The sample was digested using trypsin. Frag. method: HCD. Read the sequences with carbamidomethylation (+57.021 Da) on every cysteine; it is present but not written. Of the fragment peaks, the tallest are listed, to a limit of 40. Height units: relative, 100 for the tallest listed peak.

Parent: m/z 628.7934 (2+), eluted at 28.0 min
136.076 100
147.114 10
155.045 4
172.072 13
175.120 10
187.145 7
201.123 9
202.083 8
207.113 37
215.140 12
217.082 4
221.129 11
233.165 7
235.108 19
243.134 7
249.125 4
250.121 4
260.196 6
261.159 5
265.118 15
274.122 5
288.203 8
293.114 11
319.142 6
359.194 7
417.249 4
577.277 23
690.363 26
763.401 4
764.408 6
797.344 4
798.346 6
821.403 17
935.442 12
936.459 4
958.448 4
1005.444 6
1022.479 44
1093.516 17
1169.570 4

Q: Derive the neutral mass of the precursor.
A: That works out to 1255.572 Da: (m/z − 1.00728) × 2.

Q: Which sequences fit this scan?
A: YASNMLCELR [very strong, 99%]

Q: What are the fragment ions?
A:
* 136.076 = immonium Y
* 175.120 = y1
* 202.083 = internal SN
* 207.113 = a2
* 215.140 = internal EL-CO
* 235.108 = b2
* 243.134 = internal EL
* 274.122 = internal LC
* 288.203 = y2
* 417.249 = y3
* 577.277 = y4
* 690.363 = y5
* 821.403 = y6
* 935.442 = y7
* 1005.444 = y8-NH3
* 1022.479 = y8
* 1093.516 = y9